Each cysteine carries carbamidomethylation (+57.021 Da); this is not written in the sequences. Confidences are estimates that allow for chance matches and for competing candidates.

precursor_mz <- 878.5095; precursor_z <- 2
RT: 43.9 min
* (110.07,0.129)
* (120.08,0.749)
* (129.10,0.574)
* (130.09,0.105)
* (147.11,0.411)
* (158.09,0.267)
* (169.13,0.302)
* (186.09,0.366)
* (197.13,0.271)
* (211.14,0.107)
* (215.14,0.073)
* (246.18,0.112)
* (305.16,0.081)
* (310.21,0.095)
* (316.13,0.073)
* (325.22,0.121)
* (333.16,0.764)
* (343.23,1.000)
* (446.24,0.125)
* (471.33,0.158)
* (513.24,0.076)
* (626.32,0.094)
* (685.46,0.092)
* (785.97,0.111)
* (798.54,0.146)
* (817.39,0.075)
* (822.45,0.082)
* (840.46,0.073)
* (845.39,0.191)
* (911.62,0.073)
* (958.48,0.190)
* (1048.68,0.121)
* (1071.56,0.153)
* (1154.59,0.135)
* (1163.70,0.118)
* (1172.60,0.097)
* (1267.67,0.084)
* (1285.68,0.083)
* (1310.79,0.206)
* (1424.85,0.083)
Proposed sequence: NAFLFDHLLTLKPVK
Confidence in the match: 99%
Not ruled out: nothing close
Modifications: none
Chemical formula: C85H134N20O20
Calculated mass: 1755.0083 Da
Error: -2.2 ppm
Bonds covered: 13 of 14
From protein: Eukaryotic translation initiation factor 3 subunit M (EIF3M, Q7L2H7)
Organism: Homo sapiens
Residues whose order the peaks leave open: N1-A2
Identified fragments: 147.11 y1, 246.18 y2, 343.23 y3, 471.33 y4, 685.46 y6, 798.54 y7, 911.62 y8, 1048.68 y9, 1163.70 y10, 1310.79 y11, 785.97 y13^2+, 186.09 b2, 333.16 b3, 446.24 b4, 845.39 b7, 958.48 b8, 1071.56 b9, 1172.60 b10, 1285.68 b11, 129.10 y1-H2O, 130.09 y1-NH3, 325.22 y3-H2O, 316.13 b3-NH3, 1154.59 b10-H2O, 1267.67 b11-H2O, 158.09 a2, 305.16 a3, 817.39 a7, 169.13 internal PV-CO, 197.13 internal PV, 215.14 internal LT, 513.24 internal LFDH, 110.07 H immonium, 120.08 F immonium

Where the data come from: Taxonomy: Homo sapiens. Sample conditions: run type: fraction series; strain: HCCLM3; material: cells; health: hepatocellular carcinoma; method: Q Exactive, data-dependent LC-MS/MS. The experiment used HCD for fragmentation.